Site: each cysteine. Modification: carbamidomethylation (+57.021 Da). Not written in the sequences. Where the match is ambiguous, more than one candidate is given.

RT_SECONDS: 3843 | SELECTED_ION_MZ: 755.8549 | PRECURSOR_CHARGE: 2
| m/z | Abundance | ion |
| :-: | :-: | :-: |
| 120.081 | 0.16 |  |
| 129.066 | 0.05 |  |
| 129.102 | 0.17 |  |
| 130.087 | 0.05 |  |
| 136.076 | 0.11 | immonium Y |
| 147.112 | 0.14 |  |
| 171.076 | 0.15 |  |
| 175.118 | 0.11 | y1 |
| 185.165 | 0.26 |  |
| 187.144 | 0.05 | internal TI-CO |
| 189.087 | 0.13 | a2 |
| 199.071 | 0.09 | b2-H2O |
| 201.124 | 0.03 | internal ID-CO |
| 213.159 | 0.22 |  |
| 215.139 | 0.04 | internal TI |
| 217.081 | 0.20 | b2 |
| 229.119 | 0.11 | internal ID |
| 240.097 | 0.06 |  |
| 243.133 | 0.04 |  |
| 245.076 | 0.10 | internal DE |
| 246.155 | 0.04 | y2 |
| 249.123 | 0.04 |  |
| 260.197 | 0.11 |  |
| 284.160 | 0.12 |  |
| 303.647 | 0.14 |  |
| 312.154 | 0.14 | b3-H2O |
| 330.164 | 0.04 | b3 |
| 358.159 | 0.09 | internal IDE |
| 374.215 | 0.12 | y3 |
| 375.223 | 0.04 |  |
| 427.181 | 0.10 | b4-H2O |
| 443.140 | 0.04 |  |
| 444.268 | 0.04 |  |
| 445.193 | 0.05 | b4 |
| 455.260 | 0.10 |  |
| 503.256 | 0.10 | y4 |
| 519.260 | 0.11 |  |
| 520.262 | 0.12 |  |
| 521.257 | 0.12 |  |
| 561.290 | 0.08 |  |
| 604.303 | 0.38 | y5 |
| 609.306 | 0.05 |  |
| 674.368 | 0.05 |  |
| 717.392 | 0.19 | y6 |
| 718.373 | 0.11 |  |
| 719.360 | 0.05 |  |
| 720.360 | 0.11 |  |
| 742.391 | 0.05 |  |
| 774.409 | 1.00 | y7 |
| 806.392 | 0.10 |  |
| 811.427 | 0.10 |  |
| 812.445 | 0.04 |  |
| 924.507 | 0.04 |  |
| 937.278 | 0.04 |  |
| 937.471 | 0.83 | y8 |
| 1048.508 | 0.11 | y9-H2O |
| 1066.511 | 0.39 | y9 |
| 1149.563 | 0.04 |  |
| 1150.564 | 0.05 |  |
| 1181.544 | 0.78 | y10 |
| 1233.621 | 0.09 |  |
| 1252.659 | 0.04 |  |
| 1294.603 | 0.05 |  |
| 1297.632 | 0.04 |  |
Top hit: N[Deamidated]TIDEYGLTEQAR
Assignment confidence: 98%
Runners-up: none in contention
PTMs: deamidation on N1 | Chemical formula: C63H99N17O26 | Calculated monoisotopic mass: 1509.6947 Da | Intensity explained: 61% | Bond coverage: 11 of 12 | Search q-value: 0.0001 | Protein: Levansucrase (ftf, P11701) | Protein positions: 146-158 | Species: Streptococcus mutans | Order not fixed by the main ion series: N1-T2

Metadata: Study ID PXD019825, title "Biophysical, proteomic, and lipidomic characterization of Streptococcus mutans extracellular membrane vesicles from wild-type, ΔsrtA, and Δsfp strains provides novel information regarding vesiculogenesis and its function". This one is from Streptococcus mutans serotype C. Digestion enzyme: trypsin. The instrument in this experiment was Q Exactive HF.